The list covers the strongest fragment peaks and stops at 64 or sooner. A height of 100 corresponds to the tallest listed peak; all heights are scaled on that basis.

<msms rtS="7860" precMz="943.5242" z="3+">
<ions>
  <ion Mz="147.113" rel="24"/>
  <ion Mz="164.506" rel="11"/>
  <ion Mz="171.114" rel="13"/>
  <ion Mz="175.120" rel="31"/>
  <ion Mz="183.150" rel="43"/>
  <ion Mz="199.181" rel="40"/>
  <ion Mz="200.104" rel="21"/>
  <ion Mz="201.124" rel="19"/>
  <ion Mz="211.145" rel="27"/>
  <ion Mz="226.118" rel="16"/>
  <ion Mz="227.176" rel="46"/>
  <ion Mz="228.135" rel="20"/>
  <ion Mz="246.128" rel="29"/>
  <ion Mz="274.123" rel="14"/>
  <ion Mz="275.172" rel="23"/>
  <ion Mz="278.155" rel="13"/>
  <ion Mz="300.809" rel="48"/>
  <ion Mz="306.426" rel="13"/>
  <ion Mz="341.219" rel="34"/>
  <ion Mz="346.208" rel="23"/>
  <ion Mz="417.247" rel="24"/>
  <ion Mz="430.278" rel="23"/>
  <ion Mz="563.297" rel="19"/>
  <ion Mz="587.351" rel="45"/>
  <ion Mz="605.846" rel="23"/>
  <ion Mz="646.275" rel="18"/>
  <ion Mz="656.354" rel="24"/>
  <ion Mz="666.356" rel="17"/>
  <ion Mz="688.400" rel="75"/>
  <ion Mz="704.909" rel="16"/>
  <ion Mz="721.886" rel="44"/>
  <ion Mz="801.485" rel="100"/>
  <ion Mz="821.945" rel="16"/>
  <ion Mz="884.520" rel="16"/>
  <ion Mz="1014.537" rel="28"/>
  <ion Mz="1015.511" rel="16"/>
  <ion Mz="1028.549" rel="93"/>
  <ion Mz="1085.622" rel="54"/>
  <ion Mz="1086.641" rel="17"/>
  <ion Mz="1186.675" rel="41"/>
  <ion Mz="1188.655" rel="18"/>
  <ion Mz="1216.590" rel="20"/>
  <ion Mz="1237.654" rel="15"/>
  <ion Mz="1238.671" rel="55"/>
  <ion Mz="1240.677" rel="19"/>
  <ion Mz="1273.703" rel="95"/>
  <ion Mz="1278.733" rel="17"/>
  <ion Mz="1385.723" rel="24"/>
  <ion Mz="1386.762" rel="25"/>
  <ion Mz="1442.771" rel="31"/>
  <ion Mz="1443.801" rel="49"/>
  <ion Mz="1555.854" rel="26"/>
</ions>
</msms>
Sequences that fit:
* ILESDRK(cam)EPLFGISTGNIITGLAAGAK	0.55
* ILESDRKE(cam)PLFGISTGNIITGLAAGAK	0.05
* ILE(cam)SDRKEPLFGISTGNIITGLAAGAK	0.05
* something else	0.35
Neutral mass: 2827.551 Da
Fragment matches (first sequence): 147.113 is y1, 171.114 is int GI, 183.150 is int PL-CO, 199.181 is a2, 200.104 is int AAG, 201.124 is y2-NH3, 211.145 is int PL, 227.176 is b2, 228.135 is int NI, 275.172 is y3, 341.219 is int NII, 346.208 is y4, 417.247 is y5, 563.297 is b9++, 587.351 is y7, 688.400 is y8, 721.886 is b12++, 801.485 is y9, 821.945 is b14++, 1014.537 is b18++, 1028.549 is b8, 1085.622 is y12, 1186.675 is y13, 1238.671 is b10, 1273.703 is y14, 1385.723 is b11, 1442.771 is b12, 1443.801 is y16, 1555.854 is b13

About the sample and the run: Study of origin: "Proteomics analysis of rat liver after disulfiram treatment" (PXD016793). The sample was obtained from Rattus norvegicus. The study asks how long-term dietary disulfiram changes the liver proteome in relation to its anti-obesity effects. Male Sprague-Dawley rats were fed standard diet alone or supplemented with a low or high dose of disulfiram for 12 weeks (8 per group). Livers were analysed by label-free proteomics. Experimental condition: strain: Sprague-Dawley; material: liver; treatment: none (standard diet alone); dose: 0 mg/kg body weight; medium: standard diet; time: 12 weeks. The proteins had been digested by trypsin. Measured on Q Exactive (HCD).